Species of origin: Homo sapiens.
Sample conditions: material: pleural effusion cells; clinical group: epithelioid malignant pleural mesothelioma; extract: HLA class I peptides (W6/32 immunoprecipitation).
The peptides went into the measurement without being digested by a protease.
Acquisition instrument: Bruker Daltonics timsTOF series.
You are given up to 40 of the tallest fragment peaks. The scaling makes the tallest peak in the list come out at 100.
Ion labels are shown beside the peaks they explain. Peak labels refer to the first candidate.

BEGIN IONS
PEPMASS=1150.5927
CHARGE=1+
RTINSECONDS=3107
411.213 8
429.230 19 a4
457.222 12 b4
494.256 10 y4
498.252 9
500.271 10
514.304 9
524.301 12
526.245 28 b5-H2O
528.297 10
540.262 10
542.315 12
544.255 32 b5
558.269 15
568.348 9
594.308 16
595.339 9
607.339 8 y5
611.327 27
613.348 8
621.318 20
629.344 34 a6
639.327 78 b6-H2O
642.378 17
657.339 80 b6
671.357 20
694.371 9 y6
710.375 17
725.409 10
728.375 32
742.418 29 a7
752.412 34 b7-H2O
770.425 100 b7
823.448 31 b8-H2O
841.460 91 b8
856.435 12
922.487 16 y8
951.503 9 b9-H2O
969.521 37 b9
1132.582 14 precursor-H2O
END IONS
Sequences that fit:
1) EVLDSLLAQY, high, 99%
Calculated mass: 1149.5918 Da
Backbone bonds with an ion: 7 of 9
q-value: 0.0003
Measured neutral mass: 1149.585 Da
Residues the ladder does not order: E1-V2, L3-D4